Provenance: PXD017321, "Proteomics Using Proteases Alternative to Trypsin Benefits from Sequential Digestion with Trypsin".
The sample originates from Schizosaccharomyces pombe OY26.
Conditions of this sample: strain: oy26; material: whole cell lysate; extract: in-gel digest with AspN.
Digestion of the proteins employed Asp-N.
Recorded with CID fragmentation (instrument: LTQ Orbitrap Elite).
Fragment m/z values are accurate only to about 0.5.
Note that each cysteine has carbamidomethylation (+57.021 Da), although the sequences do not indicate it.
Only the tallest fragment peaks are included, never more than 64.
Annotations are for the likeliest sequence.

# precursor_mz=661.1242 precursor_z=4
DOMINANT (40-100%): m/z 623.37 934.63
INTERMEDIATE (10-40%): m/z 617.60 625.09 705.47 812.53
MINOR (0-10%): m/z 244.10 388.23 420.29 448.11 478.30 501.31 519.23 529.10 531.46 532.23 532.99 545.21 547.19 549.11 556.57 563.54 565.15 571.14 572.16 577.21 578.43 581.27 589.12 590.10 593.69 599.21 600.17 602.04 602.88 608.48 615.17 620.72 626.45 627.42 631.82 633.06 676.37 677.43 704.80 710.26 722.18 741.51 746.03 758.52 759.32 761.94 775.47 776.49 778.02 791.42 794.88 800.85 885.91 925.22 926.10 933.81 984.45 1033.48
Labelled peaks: [(623.37, "y(17)+++"), (1033.48, "y(19)++"), (577.21, "b(5)"), (676.37, "b(6)"), (775.47, "b(7)"), (617.60, "b(11)++ or y(17)-NH3+++"), (677.43, "b(6) isotope"), (776.49, "b(7) isotope")]
First choice: DQYAVVVPFTLPGDIVKAKLHFLA
Probability: 90%
Monoisotopic mass: 2640.4679 Da; Error: -0.1 ppm; Share of listed intensity explained: 39%; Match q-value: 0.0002; Protein's organism: Schizosaccharomyces pombe; Observed mass: 2640.468 Da; Order not fixed by the main ion series: D1-V5, P8-A24